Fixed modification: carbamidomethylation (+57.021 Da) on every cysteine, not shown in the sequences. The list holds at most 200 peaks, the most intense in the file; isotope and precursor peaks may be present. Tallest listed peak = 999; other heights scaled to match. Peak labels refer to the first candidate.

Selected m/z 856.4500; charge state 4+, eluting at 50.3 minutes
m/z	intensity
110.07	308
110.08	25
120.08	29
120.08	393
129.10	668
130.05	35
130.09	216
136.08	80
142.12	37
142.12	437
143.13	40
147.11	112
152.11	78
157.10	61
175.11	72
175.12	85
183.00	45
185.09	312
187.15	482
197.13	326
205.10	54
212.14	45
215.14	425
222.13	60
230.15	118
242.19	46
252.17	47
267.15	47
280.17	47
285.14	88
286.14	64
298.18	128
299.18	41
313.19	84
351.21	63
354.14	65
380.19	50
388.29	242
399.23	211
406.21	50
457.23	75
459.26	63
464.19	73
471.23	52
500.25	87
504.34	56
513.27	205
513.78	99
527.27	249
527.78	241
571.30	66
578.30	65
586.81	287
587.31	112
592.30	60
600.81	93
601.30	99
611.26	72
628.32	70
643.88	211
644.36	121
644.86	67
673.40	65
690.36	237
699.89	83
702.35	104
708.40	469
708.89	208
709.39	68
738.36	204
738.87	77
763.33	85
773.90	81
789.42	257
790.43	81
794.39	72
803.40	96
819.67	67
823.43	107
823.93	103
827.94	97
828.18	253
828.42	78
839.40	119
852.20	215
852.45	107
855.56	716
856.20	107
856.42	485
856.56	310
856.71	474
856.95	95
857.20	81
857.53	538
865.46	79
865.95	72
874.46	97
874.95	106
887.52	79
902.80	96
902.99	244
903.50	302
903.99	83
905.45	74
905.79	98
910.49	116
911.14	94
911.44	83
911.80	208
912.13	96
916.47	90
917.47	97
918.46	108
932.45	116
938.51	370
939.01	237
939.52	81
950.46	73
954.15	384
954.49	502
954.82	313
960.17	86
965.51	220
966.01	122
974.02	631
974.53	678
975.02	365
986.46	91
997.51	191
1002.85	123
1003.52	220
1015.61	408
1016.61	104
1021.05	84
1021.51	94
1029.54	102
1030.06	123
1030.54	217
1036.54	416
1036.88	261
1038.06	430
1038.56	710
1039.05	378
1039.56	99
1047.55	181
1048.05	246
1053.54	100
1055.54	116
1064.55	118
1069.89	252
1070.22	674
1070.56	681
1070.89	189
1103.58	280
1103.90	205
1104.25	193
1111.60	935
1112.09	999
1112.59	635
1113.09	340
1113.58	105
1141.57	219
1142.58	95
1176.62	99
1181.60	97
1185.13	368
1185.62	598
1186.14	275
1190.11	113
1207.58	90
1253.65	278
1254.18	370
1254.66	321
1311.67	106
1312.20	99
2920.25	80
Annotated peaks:
- 147.11: y1
- 388.29: y3
- 1015.61: y8
- 643.88: y10(2+)
- 708.40: y11(2+)
- 902.99: y14(2+)
- 938.51: y15(2+)
- 974.02: y16(2+)
- 1038.06: y17(2+)
- 1111.60: y18(2+)
- 1185.13: y19(2+)
- 1253.65: y20(2+)
- 874.46: y21(3+)
- 1069.89: y26(3+)
- 1103.58: y27(3+)
- 827.94: y27(4+)
- 215.14: b2
- 673.40: b6
- 916.47: b8
- 1053.54: b9
- 527.27: b9(2+)
- 600.81: b10(2+)
- 738.36: b12(2+)
- 773.90: b13(2+)
- 129.10: y1-18
- 130.09: y1-17
- 699.89: y11-17(2+)
- 965.51: y16-17(2+)
- 1029.54: y17-17(2+)
- 1176.62: y19-17(2+)
- 197.13: b2-18
- 298.18: b3-18
- 399.23: b4-18
- 592.30: b10-17(2+)
- 187.15: a2
- 856.20: p(4+)
- 212.14: TK-18 internal
- 230.15: TK internal
- 242.19: IK internal
- 285.14: HF internal
- 459.26: TTKQ internal
- 500.25: KQQD internal
- 110.07: Imm-H
- 120.08: Imm-F
- 299.18: b3-18 iso1
- 527.78: b9(2+) iso1
- 708.89: y11(2+) iso1
- 738.87: b12(2+) iso1
- 828.18: y27(4+) iso1
- 903.50: y14(2+) iso1
- 903.99: y14(2+) iso2
- 917.47: b8 iso1
- 939.01: y15(2+) iso1
- 939.52: y15(2+) iso2
- 966.01: y16-17(2+) iso1
- 974.53: y16(2+) iso1
- 975.02: y16(2+) iso2
- 1016.61: y8 iso1
- 1038.56: y17(2+) iso1
- 1070.22: y26(3+) iso1
- 1070.56: y26(3+) iso2
- 1070.89: y26(3+) iso3
- 1112.09: y18(2+) iso1
- 1112.59: y18(2+) iso2
- 1113.09: y18(2+) iso3
- 1185.62: y19(2+) iso1
What it could be:
1. ITTTKQQDHFFQAAFLEERDAWVRDIKK at M+1, 0.90
Mods: none
Chemical formula: C155H237N43O45
Bond coverage: 16 of 27
Protein match: Pleckstrin (PLEK, P08567)
Organism: Homo sapiens
Measured neutral mass: 3421.771 Da (M+1 peak)

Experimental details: Material from Homo sapiens was analysed. The protein sample was treated with trypsin for digestion. Fragmentation = HCD.